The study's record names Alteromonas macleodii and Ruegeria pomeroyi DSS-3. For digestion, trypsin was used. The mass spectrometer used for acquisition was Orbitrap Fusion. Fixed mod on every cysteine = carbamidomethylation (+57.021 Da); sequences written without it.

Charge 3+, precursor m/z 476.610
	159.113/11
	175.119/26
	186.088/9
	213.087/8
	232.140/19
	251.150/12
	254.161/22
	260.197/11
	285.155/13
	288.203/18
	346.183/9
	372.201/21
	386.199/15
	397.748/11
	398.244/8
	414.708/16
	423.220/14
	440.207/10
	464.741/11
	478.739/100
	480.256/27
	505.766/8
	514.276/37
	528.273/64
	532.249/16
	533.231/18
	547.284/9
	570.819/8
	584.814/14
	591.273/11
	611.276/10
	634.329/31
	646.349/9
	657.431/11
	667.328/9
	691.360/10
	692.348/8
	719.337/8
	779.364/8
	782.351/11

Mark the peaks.
  260.197 y2
  657.431 y6
  397.748 y7++
  254.161 b2
  480.256 b4
  634.329 b6
  386.199 b7++
  414.708 b8++
  478.739 b9++
  528.273 b10++
  584.814 b11++
  186.088 GQ internal
  285.155 GQV internal

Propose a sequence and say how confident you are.
PRPEPGHGQVLIK - 99%

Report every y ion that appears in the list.
y2, y6 and y7.